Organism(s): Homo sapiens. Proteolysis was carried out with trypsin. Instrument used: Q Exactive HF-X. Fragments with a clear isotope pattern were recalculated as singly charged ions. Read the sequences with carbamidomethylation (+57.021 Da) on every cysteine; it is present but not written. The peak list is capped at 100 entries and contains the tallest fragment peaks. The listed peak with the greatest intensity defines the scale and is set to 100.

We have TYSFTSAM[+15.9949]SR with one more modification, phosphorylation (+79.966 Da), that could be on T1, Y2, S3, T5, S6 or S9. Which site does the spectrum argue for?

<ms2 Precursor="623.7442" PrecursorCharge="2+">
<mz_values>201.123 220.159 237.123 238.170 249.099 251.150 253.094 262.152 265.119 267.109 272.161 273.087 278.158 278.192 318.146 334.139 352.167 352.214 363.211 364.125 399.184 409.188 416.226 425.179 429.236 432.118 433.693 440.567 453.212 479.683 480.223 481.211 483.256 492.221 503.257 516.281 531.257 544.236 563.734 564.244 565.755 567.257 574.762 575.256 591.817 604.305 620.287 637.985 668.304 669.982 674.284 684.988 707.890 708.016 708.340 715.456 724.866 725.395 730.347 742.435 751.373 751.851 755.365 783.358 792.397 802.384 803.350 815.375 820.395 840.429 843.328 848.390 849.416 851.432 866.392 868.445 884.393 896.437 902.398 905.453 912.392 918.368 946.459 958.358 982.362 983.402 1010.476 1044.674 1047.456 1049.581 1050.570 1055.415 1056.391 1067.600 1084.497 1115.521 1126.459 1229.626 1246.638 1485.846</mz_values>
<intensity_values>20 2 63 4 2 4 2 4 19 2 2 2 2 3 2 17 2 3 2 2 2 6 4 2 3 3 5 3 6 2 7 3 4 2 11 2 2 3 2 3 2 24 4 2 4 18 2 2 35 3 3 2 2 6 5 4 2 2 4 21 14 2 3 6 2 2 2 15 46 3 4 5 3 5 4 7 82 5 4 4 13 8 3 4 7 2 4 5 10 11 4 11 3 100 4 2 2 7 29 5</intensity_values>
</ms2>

b2 at 265.119 and y8 at 982.362: consistent with S3, not with Y2. There is a fit between b2 at 265.119 and y8 at 982.362 and S3, and none between b2 at 265.119 and y8 at 982.362 and T1. There is a fit between b3 at 432.118, y6 at 668.304 and y7 at 815.375 and S3, and none between b3 at 432.118, y6 at 668.304 and y7 at 815.375 and T5. The site is S3, that is, TYS[+79.9663]FTSAM[+15.9949]SR.

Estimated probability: 99%
Interpreted peaks: 237.123 -> a2; 262.152 -> y2; 265.119 -> b2; 334.139 -> b3-H3PO4; 399.184 -> y7-H2O++; 409.188 -> y3; 416.226 -> y4-CH4SO; 432.118 -> b3; 480.223 -> y4; 481.211 -> b4-H3PO4; 503.257 -> y5-CH4SO; 567.257 -> y5; 574.762 -> p-H3PO4++; 604.305 -> y6-CH4SO; 668.304 -> y6; 751.373 -> y7-CH4SO; 815.375 -> y7; 884.393 -> y8-H3PO4; 918.368 -> y8-CH4SO; 982.362 -> y8; 1047.456 -> y9-H3PO4